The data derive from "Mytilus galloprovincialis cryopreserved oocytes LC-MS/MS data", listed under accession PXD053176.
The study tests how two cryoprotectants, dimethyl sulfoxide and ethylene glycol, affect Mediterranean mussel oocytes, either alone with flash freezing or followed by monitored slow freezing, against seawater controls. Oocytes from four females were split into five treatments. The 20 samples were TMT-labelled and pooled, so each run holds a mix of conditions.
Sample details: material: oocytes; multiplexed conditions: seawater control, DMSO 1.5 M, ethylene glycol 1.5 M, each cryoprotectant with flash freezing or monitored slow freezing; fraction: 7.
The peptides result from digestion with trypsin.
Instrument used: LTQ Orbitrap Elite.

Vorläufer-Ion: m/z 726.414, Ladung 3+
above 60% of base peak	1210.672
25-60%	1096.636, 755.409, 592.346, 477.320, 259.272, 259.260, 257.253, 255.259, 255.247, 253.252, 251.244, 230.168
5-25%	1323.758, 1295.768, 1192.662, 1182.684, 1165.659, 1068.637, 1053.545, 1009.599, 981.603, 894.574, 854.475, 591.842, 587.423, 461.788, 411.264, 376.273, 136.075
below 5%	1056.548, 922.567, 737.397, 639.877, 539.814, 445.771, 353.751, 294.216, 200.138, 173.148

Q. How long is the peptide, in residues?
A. Residue count: 13.

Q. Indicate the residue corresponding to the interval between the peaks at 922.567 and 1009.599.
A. The residue mass of serine (S) is 87.032, which matches the gap of 87.032.

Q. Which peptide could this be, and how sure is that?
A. [TMT6plex]-K[TMT6plex]FSTSSNIVYN[Deamidated]TK[TMT6plex], confident

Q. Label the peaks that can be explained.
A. b7 at 1210.672, cleaved tag at 230.168, y4 at 755.409, y2 at 477.320, y3 at 592.346, b6 at 1096.636, a6 at 1068.637, y5 at 854.475, b5 at 1009.599, y1 at 376.273, b7-H2O at 1192.662, a8 at 1295.768, b8 at 1323.758, a4 at 894.574, Y immonium at 136.075, a5 at 981.603, b1 at 587.423, b3 2+ at 411.264, b4 2+ at 461.788, a7 at 1182.684, b6-H2O 2+ at 539.814, b1 2+ at 294.216, b4 at 922.567, y4-H2O at 737.397

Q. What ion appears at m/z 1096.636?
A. For m/z 1096.636, the assignment is b6: the first 6 residues (KFSTSS), charge 1+.